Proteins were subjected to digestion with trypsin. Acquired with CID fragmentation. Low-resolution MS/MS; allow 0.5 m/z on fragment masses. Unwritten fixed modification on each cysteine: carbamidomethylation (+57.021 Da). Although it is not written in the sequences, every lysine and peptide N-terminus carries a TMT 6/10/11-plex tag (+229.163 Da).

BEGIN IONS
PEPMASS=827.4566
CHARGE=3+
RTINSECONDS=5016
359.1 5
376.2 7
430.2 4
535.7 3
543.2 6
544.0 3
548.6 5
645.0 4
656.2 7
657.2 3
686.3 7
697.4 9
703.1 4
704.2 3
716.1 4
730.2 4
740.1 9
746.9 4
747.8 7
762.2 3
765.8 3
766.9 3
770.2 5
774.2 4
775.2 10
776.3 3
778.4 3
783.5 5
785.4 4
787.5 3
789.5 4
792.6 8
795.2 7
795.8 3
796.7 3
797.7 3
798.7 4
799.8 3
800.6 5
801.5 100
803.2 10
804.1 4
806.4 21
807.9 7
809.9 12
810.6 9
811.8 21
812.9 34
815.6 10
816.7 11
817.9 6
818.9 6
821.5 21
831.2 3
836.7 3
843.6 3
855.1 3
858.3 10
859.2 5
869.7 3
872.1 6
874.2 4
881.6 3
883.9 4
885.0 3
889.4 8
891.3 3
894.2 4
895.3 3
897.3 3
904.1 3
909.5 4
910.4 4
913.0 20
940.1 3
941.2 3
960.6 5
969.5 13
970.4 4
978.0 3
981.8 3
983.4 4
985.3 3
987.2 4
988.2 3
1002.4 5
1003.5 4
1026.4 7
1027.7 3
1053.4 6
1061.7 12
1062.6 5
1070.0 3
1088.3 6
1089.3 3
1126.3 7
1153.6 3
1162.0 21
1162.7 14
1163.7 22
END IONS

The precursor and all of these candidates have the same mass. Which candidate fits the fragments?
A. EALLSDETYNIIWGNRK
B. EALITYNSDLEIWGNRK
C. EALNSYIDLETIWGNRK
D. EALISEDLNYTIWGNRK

It is A, EALLSDETYNIIWGNRK.

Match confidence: confident, 99%
Ions assigned: 376.2: y1 | 811.8: y11^2+ | 913.0: y13^2+ | 1061.7: y16^2+ | 430.2: b2 | 858.3: b6 | 740.1: b11^2+ | 969.5: y14^2+ or b7-H2O | 821.5: parent-H2O^3+ | 859.2: b6 M+1